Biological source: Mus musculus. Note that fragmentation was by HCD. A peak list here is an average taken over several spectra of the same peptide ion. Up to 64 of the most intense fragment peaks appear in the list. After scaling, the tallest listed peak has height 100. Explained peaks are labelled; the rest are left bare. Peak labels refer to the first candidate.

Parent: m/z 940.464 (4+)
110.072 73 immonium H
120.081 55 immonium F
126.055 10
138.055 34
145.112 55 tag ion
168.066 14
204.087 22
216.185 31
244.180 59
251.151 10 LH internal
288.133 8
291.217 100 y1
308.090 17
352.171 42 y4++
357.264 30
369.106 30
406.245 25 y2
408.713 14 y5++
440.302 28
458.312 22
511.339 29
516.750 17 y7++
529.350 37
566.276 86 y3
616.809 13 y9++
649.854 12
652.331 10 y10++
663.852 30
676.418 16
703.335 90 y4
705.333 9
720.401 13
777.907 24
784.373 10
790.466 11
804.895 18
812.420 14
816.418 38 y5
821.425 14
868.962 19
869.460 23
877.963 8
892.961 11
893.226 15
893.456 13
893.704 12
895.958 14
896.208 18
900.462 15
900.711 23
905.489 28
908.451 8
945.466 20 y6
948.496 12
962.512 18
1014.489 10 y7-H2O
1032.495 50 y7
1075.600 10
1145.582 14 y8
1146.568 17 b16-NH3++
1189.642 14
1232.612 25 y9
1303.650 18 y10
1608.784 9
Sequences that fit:
  [+144.1021]-T[+79.9663]AFNEGLK[+144.1021]NLDNLK[+144.1021]GT[+79.9663]FASLSELHC[+57.0215]DK[+144.1021] (highly likely)
Mods: an iTRAQ 4-plex tag on the N-terminus, phosphorylation on T1, an iTRAQ 4-plex tag on K8, an iTRAQ 4-plex tag on K14, phosphorylation on T16, carbamidomethylation on C25 and an iTRAQ 4-plex tag on K27
Elemental formula: C147[13C]12H258N40[15N]4O54P2S
Calculated monoisotopic mass: 3757.8275 Da
Intensity explained: 49%
Species: Mus musculus